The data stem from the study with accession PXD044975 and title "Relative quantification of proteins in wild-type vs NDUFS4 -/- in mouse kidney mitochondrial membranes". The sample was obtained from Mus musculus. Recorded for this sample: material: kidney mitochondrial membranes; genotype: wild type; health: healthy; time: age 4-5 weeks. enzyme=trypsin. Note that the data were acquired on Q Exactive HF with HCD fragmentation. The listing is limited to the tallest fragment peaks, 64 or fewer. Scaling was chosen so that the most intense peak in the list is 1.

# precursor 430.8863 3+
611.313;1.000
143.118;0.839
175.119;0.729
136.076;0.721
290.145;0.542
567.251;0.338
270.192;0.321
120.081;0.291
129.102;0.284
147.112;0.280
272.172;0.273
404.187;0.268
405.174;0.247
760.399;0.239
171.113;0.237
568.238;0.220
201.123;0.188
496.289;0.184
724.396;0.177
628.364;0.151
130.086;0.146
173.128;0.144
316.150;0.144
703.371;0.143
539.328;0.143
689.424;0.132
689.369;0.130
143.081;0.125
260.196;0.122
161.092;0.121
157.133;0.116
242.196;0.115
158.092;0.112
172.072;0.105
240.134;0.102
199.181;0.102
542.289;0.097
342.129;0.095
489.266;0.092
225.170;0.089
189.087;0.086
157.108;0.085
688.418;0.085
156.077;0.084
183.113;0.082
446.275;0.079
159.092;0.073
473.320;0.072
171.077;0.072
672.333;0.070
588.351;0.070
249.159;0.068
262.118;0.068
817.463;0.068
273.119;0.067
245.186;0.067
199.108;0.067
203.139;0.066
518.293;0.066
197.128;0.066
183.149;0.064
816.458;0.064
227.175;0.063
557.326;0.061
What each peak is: 175.119 y1 +R; 290.145 y2 +D; 404.187 y3 +N; 567.251 y4 +Y; 270.192 b2 +RL; 496.289 b4 +PE; 611.313 b5 +D; 724.396 b6 +L; 157.108 y1-H2O; 158.092 y1-NH3; 273.119 y2-NH3; 240.134 b4-NH3++; 242.196 a2; 342.129 internal PED; 136.076 imm(Y)
Ranked matches: {"RLPEDLYNDR": "99%"}
PTMs: none
Chemical formula: C55H87N17O19
Calculated mass: 1289.6364 Da
Precursor mass error: +0.5 ppm
Explained intensity: 42%
Bond coverage: 7 of 9
From protein: Cytochrome b-c1 complex subunit 7 (Uqcrb, Q9D855)
Location: 50-59